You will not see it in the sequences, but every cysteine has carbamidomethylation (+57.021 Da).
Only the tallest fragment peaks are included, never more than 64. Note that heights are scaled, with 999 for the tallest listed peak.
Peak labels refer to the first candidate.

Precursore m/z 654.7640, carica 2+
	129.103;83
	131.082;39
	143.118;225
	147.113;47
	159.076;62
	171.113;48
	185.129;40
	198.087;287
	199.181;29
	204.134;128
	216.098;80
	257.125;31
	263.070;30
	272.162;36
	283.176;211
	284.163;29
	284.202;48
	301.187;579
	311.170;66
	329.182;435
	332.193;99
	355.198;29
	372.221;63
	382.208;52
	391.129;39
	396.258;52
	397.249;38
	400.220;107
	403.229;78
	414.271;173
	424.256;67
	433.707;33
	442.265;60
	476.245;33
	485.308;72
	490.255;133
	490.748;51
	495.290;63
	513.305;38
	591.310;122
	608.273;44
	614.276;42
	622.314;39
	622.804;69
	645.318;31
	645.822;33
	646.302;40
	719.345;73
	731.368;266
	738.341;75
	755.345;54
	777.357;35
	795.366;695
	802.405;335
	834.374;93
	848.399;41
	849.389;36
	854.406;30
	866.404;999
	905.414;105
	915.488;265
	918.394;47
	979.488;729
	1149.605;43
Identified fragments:
mz,ion
147.113,y(1)
608.273,y(5)
755.345,y(6)
918.394,y(7)
263.070,b(2)
391.129,b(3)
129.103,y(1)-H2O
854.406,y(7)-CH4SO
Proposed peptide: M(ox)DQYFAQM(ox)DK, probability 0.90
Calculated monoisotopic mass: 1307.5162 Da | Bonds covered: 5 of 9 | Neutral mass: 1307.513 Da | Order not fixed by the main ion series: M1-D2, A6-D9
Another precursor seems to contribute: GTGIIAGM(ox)TSAQGK (2+, m/z 654.34): b(2) 159.076, y(2) 204.134, b(3) 216.098, b(4) 329.182, y(3) 332.193, y(4) 403.229, b(5) 442.265, b(6) 513.305, y(6) 591.310, y(8) 795.366, y(9) 866.404, y(10) 979.488

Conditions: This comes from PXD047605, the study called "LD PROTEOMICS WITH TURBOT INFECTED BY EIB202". The sample derives from Scophthalmus maximus. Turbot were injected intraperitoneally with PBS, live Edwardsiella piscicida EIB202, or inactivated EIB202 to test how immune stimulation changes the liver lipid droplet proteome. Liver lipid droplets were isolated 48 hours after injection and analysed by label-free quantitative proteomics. Sample details: material: liver lipid droplets; time: 48 hours post-injection; treatment: PBS injection (control). Cleaved with trypsin. Instrument and fragmentation method: Q Exactive HF, HCD.